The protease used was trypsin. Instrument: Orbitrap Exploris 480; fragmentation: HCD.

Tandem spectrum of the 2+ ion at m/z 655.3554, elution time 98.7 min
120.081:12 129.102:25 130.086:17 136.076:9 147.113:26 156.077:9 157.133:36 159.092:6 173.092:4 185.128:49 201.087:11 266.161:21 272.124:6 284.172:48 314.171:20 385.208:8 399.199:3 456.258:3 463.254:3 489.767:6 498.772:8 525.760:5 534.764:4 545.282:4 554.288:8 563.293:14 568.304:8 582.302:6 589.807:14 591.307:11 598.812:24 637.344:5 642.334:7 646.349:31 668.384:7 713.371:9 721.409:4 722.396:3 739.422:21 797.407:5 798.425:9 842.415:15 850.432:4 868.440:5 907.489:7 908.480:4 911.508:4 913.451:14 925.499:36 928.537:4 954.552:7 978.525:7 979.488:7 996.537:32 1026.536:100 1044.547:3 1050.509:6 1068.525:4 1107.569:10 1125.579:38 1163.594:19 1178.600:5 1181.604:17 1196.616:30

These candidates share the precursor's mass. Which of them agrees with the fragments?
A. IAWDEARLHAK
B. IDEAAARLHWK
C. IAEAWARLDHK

C, that is, IAEAWARLDHK. For the b and y ions, the match counts are 9 for A, 6 for B and 22 for C.

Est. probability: 99%
Identified fragments:
y1-H2O 129.10
y1-NH3 130.09
y1 147.11
a2 157.13
W immonium 159.09
int(AE-CO) 173.09
b2 185.13
int(AE) 201.09
y2-H2O 266.16
int(AEA) 272.12
y2 284.17
b3 314.17
b4 385.21
y3 399.20
b8²⁺ 456.26
y7²⁺ 463.25
y8-H2O²⁺ 489.77
y8²⁺ 498.77
y9-H2O²⁺ 554.29
y9²⁺ 563.29
b10²⁺ 582.30
y10-H2O²⁺ 589.81
y10²⁺ 598.81
parent-H2O²⁺ 646.35
y5 668.38
y6-H2O 721.41
y6-NH3 722.40
y6 739.42
b7 798.43
y7-H2O 907.49
y7-NH3 908.48
b8 911.51
y7 925.50
y8-H2O 978.53
y8 996.54
b9 1026.54
y9-H2O 1107.57
y9 1125.58
b10 1163.59
y10-H2O 1178.60
y10 1196.62